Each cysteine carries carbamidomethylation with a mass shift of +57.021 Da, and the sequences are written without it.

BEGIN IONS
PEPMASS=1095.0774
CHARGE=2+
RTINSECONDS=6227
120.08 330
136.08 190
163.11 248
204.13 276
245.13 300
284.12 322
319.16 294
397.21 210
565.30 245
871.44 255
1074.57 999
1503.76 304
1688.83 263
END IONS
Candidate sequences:
  MLGSLLAGTAEAPGELIFVN[+0.9840]GK: strong, 90%
Modified residues: deamidation on N20
Formula: C98H161N23O31S
Matched intensity: 54%
Bond coverage: 5 of 21
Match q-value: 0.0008
Observed mass: 2188.140 Da
Fragment matches:
* 120.08 = imm(F)
* 204.13 = y(2)
* 245.13 = b(2)
* 284.12 = internal PGE
* 319.16 = y(3)
* 397.21 = internal PGEL
* 565.30 = y(5)
* 1503.76 = y(15)

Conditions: Sample details: organism: Mycobacterium smegmatis; material: cell lysate immunoprecipitate; treatment: anti-FLAG pull-down; time: 12 h growth. Proteins were proteolysed with trypsin. Note that the data were acquired on orbitrap with HCD fragmentation.